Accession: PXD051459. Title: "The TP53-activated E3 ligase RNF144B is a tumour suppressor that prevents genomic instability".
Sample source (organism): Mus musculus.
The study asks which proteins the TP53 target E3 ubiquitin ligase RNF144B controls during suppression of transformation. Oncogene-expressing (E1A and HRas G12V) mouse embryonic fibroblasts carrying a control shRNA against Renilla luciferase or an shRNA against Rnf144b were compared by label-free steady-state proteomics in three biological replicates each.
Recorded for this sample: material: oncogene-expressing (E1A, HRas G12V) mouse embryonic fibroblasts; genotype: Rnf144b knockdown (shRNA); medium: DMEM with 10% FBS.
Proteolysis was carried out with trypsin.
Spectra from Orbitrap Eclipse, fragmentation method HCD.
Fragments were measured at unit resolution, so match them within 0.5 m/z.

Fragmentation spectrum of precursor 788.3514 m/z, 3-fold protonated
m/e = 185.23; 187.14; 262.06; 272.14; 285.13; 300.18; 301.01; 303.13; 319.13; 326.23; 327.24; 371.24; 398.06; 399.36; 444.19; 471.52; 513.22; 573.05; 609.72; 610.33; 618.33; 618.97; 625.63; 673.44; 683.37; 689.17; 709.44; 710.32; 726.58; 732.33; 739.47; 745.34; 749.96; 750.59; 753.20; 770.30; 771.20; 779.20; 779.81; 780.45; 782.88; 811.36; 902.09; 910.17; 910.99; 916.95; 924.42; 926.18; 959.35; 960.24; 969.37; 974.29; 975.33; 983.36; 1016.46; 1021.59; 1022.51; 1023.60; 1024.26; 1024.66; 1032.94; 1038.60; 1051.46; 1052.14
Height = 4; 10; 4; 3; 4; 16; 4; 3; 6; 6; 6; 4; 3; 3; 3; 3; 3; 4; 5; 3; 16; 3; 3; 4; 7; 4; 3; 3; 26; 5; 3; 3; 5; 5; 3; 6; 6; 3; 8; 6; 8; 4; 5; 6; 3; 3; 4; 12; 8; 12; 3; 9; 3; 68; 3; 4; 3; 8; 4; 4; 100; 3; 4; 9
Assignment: DAIVNC[+57.0215]LDEDRQREEEEDK
Probability: 0.90
Also possible: none in contention
Modifications: carbamidomethylation on C6
Chemical formula: C93H151N29O41S
Precursor mass error: -0.8 ppm
Share of listed intensity explained: 51%
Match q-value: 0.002
Source protein: MICAL-like protein 1 (Micall1, Q8BGT6)
Protein positions: 803-821
Residues whose order the peaks leave open: D1-A2, L7-E17, D18-K19
Annotation:
- b(2), 187.14
- y(2), 262.06
- a(3), 272.14
- b(3), 300.18
- b(4), 399.36
- b(5), 513.22
- b(6), 673.44
- y(17)+++, 726.58
- y(14)++, 926.18
- y(15)-H2O++ or y(15)-NH3++, 974.29
- y(15)++, 983.36
- y(16)++, 1032.94
- b(17)++, 1051.46